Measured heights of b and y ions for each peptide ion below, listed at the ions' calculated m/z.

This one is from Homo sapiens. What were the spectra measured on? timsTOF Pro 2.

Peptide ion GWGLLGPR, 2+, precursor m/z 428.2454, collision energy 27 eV
244.108 -- 382 = b2
301.130 -- 218 = b3
329.193 -- 202 = y3
414.214 -- 193 = b4
442.277 -- 363 = y4
555.361 -- 218 = y5
612.383 -- 999 = y6

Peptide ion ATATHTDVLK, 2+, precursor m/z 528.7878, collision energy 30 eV
575.340 -- 485 = y5
583.283 -- 377 = b6
698.310 -- 410 = b7
712.399 -- 999 = y6
797.379 -- 277 = b8
813.446 -- 439 = y7
884.484 -- 536 = y8
910.463 -- 460 = b9
985.531 -- 374 = y9

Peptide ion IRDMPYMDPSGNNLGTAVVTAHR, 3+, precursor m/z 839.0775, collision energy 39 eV
583.331 -- 429 = y5
682.399 -- 364 = y6
746.321 -- 581 = b13++
776.376 -- 695 = b6
802.863 -- 999 = b14++
907.416 -- 570 = b7
911.506 -- 331 = y9
1016.485 -- 722 = b19++
1022.443 -- 771 = b8
1024.590 -- 706 = y10
1067.009 -- 592 = b20++
1377.593 -- 472 = b12

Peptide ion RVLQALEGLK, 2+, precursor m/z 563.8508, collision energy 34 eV
260.197 -- 186 = y2
317.218 -- 263 = y3
369.261 -- 164 = b3
446.261 -- 100 = y4
497.319 -- 372 = b4
559.345 -- 107 = y5
568.357 -- 557 = b5
630.382 -- 297 = y6
681.441 -- 486 = b6
758.441 -- 150 = y7
810.483 -- 343 = b7
867.505 -- 999 = b8
871.525 -- 136 = y8
970.593 -- 114 = y9
980.589 -- 478 = b9

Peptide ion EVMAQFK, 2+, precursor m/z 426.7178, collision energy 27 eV
360.159 -- 999 = b3
422.240 -- 429 = y3
493.277 -- 405 = y4
624.317 -- 123 = y5
723.386 -- 394 = y6

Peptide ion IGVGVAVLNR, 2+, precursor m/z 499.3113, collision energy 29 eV
270.181 -- 90 = b3
327.203 -- 180 = b4
426.271 -- 133 = b5
572.352 -- 999 = y5
671.420 -- 296 = y6
728.441 -- 316 = y7
823.504 -- 112 = b9
884.531 -- 481 = y9

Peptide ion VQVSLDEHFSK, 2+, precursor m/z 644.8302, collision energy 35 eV
228.134 -- 796 = b2
518.272 -- 753 = y4
527.319 -- 999 = b5
762.342 -- 731 = y6
875.426 -- 369 = y7
962.458 -- 470 = y8
1061.526 -- 485 = y9

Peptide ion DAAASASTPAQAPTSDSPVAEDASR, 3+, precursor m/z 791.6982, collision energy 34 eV
258.108 -- 452 = b3
333.188 -- 543 = y3
416.178 -- 365 = b5
422.712 -- 691 = y8++
567.257 -- 573 = y11++
577.258 -- 656 = y5
648.295 -- 352 = y6
666.307 -- 999 = y13++
675.294 -- 678 = b8
701.826 -- 617 = y14++
747.363 -- 287 = y7
801.374 -- 582 = y16++
844.416 -- 556 = y8
849.900 -- 739 = y17++
931.448 -- 113 = y9
971.443 -- 217 = b11
979.458 -- 465 = y20++
1042.480 -- 395 = b12
1046.475 -- 387 = y10
1234.555 -- 256 = y12
1331.607 -- 291 = y13

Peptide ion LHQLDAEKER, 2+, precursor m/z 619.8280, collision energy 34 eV
379.209 -- 523 = b3
561.299 -- 511 = y4
632.336 -- 929 = y5
747.363 -- 534 = y6
807.400 -- 616 = b7
860.447 -- 500 = y7
935.495 -- 424 = b8
988.506 -- 999 = y8

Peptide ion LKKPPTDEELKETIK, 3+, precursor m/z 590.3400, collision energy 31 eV
361.245 -- 286 = y3
370.281 -- 421 = b3
467.334 -- 404 = b4
490.287 -- 263 = y4
495.279 -- 453 = y8++
651.843 -- 276 = y11++
700.369 -- 999 = y12++
755.412 -- 424 = b13++
764.417 -- 581 = y13++
780.461 -- 125 = b7
860.509 -- 411 = y7
1302.679 -- 233 = y11

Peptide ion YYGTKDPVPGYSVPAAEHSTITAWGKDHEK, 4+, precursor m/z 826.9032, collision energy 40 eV
357.182 -- 528 = y6++
413.193 -- 994 = b7++
485.203 -- 647 = b4
528.241 -- 368 = y4
613.298 -- 777 = b5
621.295 -- 357 = b11++
656.336 -- 839 = y5
664.812 -- 616 = b12++
713.358 -- 202 = y6
728.325 -- 999 = b6
755.376 -- 906 = y13++
825.378 -- 590 = b7
855.416 -- 828 = y15++
890.934 -- 839 = y16++
899.437 -- 259 = y7
924.446 -- 456 = b8
939.461 -- 445 = y17++
970.474 -- 658 = y8
1032.511 -- 502 = y19++
1071.522 -- 399 = y9
1078.520 -- 305 = b10
1142.553 -- 787 = y21++
1191.080 -- 699 = y22++
1241.584 -- 342 = b11
1328.616 -- 207 = b12
1372.686 -- 331 = y12
1427.684 -- 362 = b13
1595.774 -- 52 = b15

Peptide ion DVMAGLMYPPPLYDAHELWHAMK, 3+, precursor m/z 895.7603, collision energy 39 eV
346.143 -- 66 = b3
417.180 -- 238 = b4
474.202 -- 546 = b5
486.249 -- 265 = y4
587.286 -- 827 = b6
718.326 -- 493 = b7
881.390 -- 460 = b8
902.946 -- 999 = y15++
978.442 -- 222 = b9
984.477 -- 423 = y16++
1007.476 -- 318 = b18++
1049.998 -- 423 = y17++
1051.514 -- 344 = y8
1106.540 -- 463 = y18++
1135.050 -- 503 = y19++
1170.569 -- 519 = y20++
1237.578 -- 318 = y10